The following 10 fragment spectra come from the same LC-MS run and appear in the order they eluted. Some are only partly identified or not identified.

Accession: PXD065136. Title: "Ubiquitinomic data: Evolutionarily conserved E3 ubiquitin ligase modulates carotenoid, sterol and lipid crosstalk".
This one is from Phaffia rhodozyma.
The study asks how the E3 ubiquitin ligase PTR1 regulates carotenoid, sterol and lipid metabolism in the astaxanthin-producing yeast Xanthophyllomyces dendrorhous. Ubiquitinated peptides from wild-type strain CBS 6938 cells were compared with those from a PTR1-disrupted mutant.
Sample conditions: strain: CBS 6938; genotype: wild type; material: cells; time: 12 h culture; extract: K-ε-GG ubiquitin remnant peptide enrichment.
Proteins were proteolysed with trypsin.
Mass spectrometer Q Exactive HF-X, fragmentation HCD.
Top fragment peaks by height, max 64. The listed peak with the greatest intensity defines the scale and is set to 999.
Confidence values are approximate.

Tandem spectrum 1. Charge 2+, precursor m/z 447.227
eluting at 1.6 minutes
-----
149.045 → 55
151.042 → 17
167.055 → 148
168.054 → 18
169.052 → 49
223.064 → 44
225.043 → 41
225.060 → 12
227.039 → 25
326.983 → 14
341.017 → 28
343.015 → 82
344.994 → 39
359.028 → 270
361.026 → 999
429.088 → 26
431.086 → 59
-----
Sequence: KPYQSDR
Assignment confidence: 30%
Alternative assignments: none found
Marked peaks: nothing assigned

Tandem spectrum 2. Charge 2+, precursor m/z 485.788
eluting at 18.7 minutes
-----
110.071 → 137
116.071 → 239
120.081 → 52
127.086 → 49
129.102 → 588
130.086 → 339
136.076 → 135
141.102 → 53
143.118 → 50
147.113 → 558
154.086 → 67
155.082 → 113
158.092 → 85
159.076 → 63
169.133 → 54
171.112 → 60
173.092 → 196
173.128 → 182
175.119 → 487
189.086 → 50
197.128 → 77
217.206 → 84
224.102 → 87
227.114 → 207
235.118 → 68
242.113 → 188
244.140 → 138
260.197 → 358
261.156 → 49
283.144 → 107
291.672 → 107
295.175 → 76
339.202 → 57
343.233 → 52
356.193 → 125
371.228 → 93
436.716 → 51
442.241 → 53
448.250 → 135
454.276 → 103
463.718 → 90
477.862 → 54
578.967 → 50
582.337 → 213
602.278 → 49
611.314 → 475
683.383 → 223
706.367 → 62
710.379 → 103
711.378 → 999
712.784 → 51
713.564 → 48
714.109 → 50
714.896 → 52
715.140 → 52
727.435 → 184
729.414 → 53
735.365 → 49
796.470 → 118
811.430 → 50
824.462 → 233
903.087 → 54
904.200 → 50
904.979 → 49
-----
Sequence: SRPLQEIK
Assignment confidence: 70%
Alternative assignments: none found
Marked peaks: 129.102: y1-H2O | 130.086: y1-NH3 | 147.113: y1 | 227.114: b2-NH3 | 244.140: b2 | 260.197: y2 | 291.672: b5++ | 339.202: int. PLQ | 356.193: b6++ | 371.228: y3-H2O | 454.276: b4 | 582.337: b5 | 683.383: a6 | 711.378: b6 | 727.435: y6 | 796.470: a7 | 824.462: b7

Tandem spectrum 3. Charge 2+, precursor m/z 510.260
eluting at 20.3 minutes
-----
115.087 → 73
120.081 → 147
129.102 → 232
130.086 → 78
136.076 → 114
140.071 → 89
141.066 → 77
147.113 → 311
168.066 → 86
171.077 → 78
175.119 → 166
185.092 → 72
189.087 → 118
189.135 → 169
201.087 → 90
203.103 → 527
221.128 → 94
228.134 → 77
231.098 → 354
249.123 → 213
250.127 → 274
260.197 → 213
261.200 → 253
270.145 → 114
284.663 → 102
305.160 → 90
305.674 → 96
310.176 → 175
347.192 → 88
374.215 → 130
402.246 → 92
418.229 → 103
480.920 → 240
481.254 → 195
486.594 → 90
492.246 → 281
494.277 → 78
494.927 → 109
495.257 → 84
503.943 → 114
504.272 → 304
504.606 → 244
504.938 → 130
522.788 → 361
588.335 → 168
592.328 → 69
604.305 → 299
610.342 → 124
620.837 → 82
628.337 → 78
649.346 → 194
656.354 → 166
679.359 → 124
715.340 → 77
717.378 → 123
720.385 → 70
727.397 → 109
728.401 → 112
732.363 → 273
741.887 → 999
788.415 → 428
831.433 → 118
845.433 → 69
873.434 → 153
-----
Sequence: STVQSDLNR
Assignment confidence: 90%
Alternative assignments: none found
Modifications: none | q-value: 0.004 | Order taken from the database: S1-T2, S5-D6, L7-N8
Marked peaks: 171.077: b2-H2O | 175.119: y1 | 189.087: b2 | 270.145: b3-H2O | 402.246: y3 | 604.305: y5 | 715.340: y6-NH3 | 732.363: y6 | 831.433: y7

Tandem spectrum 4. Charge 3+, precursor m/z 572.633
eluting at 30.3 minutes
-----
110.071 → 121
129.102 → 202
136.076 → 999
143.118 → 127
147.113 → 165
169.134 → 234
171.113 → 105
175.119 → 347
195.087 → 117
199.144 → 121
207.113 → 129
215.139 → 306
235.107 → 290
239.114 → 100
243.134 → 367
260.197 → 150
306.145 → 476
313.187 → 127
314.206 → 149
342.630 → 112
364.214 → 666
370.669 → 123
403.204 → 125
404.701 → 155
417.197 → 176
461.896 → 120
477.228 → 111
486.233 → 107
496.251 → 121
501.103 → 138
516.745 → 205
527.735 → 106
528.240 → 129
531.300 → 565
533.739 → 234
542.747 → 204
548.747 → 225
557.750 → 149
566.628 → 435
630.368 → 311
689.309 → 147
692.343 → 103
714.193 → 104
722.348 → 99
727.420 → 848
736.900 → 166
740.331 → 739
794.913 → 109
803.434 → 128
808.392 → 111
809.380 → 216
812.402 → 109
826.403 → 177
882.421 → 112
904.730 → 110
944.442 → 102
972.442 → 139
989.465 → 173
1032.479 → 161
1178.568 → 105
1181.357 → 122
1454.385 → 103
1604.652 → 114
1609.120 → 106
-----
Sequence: QDIRPESYPVNK[GG]R
Assignment confidence: 95%
Alternative assignments: none found
Modifications: a diglycine remnant of ubiquitin on K12 | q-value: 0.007 | Order taken from the database: Q1-D2, I3-S7, N11-K12
Marked peaks: 136.076: Imm-Y | 175.119: y1 | 364.214: y5++ | 404.701: b7-H2O++ | 486.233: b8-H2O++ | 496.251: b4-NH3 | 531.300: y3 | 566.628: precursor-H2O+++ | 630.368: y4 | 722.348: b6-NH3 | 727.420: y5 | 736.900: y11++ | 808.392: b7-H2O | 809.380: b7-NH3 | 826.403: b7 | 972.442: b8-NH3 | 989.465: b8

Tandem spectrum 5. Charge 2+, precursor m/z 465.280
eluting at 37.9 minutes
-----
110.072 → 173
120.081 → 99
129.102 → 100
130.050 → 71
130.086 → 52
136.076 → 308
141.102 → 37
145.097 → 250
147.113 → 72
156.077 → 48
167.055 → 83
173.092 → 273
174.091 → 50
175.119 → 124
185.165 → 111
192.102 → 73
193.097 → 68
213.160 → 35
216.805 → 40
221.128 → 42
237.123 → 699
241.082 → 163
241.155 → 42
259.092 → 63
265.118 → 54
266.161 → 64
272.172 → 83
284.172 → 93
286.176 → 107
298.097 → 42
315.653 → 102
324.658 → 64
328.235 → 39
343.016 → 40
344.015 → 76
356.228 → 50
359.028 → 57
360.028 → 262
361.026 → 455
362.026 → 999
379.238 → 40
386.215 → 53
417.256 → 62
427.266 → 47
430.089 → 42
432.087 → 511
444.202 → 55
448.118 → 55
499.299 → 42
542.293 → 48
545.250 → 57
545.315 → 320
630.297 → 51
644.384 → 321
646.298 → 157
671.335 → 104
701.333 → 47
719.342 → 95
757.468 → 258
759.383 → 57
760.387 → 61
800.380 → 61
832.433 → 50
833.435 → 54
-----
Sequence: TAVLQK[GG]R
Assignment confidence: 30%
Alternative assignments: TALVQK[GG]R, probability 5%
The peaks leave doubt about the order of one residue pair.
Marked peaks (first sequence): 145.097: a2 | 173.092: b2 | 175.119: y1 | 379.238: y5++ | 417.256: y2 | 545.315: y3 | 757.468: y5
Probable co-eluting peptide: TYPPHTNTALLTTC[Carbamidomethyl]HK (4+), giving 147.113: y1 | 265.118: b2 | 284.172: y2 | 444.202: y3 | 545.250: y4 | 646.298: y5 | 759.383: y6

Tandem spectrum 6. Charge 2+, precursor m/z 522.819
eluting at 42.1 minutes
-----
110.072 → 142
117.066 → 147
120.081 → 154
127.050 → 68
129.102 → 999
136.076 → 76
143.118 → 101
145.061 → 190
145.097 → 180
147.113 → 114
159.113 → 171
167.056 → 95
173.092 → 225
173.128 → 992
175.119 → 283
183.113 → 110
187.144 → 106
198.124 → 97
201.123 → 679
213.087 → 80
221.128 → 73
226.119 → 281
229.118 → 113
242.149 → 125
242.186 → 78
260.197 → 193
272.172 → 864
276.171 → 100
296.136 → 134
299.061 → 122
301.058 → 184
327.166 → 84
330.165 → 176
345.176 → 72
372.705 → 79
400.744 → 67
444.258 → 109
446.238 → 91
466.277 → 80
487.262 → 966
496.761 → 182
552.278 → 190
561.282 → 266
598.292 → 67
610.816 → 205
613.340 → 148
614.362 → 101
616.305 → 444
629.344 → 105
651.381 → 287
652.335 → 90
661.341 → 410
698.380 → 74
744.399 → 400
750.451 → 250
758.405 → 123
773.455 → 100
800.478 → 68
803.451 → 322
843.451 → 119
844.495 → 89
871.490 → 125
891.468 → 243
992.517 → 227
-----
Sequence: IKSELVDLK
Assignment confidence: 45%
Alternative assignments: none found
Marked peaks: 129.102: y1-H2O | 147.113: y1 | 242.186: b2 | 260.197: y2 | 466.277: y8++ | 803.451: y7
Probable co-eluting peptide: GSVTVETFKEPSQR (3+), giving 145.061: b2 | 175.119: y1 | 345.176: b4 | 487.262: y4 | 616.305: y5 | 744.399: y6 | 891.468: y7 | 992.517: y8

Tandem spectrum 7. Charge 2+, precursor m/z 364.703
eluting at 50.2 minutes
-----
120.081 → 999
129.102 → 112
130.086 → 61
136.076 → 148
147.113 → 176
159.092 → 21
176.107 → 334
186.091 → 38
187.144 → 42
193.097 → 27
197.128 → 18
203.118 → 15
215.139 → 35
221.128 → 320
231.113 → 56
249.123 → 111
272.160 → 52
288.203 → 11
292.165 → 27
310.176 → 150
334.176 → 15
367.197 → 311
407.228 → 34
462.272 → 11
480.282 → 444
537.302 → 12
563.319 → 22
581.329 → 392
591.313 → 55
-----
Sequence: no peptide assigned

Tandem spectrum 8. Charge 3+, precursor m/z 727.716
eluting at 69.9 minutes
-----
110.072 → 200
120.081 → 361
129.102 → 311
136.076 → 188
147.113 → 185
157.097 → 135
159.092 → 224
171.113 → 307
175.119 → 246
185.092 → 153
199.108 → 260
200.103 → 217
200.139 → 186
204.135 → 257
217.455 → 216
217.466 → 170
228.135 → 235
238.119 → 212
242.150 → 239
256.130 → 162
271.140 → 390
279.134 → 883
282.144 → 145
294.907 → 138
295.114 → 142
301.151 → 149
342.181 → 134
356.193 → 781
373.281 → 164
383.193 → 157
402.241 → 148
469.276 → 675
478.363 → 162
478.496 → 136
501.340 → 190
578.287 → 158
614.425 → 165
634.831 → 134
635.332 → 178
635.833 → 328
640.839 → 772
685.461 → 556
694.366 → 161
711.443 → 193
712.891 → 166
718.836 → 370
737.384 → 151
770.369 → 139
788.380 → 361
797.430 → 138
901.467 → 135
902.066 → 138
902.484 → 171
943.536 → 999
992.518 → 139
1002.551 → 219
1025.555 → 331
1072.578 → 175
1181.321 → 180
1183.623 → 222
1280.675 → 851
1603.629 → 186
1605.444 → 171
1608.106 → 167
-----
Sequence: no reliable match

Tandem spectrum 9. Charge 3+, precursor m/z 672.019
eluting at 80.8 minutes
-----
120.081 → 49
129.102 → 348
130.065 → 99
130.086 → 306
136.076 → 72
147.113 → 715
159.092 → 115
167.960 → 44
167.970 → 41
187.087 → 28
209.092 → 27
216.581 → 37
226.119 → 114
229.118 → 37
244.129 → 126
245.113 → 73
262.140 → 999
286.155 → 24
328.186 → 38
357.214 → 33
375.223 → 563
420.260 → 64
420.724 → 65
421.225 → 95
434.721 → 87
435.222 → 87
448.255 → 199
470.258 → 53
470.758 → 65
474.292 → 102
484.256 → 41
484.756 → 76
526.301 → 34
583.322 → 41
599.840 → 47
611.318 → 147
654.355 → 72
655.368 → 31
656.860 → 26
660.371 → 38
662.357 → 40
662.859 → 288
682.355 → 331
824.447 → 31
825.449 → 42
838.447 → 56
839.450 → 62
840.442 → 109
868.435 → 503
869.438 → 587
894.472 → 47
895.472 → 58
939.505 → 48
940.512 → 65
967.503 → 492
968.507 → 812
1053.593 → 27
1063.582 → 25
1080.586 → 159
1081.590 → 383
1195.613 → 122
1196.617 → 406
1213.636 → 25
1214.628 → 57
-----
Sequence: unknown

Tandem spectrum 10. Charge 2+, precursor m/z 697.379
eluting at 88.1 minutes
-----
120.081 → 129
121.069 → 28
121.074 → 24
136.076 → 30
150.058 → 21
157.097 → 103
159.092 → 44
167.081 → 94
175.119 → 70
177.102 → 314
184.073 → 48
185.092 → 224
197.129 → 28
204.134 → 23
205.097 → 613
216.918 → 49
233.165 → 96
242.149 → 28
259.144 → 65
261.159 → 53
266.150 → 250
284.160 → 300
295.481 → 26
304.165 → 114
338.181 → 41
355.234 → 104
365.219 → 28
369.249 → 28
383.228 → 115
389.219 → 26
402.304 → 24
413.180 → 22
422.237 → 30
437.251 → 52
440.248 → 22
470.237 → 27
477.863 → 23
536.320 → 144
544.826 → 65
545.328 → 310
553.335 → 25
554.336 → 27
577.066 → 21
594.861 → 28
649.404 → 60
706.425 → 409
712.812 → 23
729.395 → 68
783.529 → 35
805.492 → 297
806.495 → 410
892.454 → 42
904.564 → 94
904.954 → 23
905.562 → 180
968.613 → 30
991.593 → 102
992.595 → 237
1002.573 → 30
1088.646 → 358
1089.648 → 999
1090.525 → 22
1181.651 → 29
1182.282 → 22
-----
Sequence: FLQLYPEWIGK
Assignment confidence: 40%
Alternative assignments: none found
Marked peaks: 120.081: Imm-F | 136.076: Imm-Y | 159.092: Imm-W | 204.134: y2 | 233.165: a2 | 261.159: b2 | 389.219: b3 | 729.395: y6 | 892.454: y7
Probable co-eluting peptide: GFVPSVVGIVVYR (2+), giving 175.119: y1 | 205.097: b2 | 304.165: b3 | 338.181: y2 | 437.251: y3 | 536.320: y4 | 649.404: y5 | 706.425: y6 | 805.492: y7 | 904.564: y8 | 991.593: y9 | 1088.646: y10